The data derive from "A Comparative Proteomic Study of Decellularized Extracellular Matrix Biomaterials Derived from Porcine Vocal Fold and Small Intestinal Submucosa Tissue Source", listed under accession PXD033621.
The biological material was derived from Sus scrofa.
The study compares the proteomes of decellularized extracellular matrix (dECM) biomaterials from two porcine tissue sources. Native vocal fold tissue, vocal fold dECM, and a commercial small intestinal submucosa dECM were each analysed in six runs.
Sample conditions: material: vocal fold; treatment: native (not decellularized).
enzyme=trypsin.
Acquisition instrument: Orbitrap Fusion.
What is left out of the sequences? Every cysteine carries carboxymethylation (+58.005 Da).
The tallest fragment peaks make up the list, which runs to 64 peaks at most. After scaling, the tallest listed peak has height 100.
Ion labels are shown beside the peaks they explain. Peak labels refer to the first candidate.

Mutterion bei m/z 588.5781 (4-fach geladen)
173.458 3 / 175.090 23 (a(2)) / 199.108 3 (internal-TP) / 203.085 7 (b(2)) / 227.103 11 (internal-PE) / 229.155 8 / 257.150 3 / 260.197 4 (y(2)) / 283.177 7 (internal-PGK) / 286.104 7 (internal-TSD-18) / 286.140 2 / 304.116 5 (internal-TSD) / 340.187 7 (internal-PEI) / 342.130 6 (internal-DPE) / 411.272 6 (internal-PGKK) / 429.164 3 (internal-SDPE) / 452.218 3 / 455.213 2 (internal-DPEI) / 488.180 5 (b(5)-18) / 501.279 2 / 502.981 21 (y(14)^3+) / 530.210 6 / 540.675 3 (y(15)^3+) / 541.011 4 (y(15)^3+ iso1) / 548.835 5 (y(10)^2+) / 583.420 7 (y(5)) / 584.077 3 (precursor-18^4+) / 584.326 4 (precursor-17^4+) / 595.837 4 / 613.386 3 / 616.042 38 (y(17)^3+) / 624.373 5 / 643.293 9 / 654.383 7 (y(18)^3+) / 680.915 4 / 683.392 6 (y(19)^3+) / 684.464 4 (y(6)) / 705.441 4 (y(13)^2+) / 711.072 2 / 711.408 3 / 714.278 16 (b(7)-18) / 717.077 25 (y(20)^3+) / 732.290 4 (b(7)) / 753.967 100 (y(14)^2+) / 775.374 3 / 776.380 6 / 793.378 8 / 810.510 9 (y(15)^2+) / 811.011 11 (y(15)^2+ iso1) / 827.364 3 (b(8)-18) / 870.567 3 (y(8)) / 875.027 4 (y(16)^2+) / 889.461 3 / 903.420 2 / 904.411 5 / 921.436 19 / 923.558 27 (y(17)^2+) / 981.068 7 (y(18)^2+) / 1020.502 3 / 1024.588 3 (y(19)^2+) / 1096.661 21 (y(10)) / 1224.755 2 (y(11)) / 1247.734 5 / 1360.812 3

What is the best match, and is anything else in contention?
AMTSDPEIPGKKPESVTPLILK
Certainty: almost certain

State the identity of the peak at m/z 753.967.
The signal at m/z 753.967 corresponds to y(14)^2+, namely the last 14 residues (PGKKPESVTPLILK), charge 2+.

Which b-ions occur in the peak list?
b2 and b7.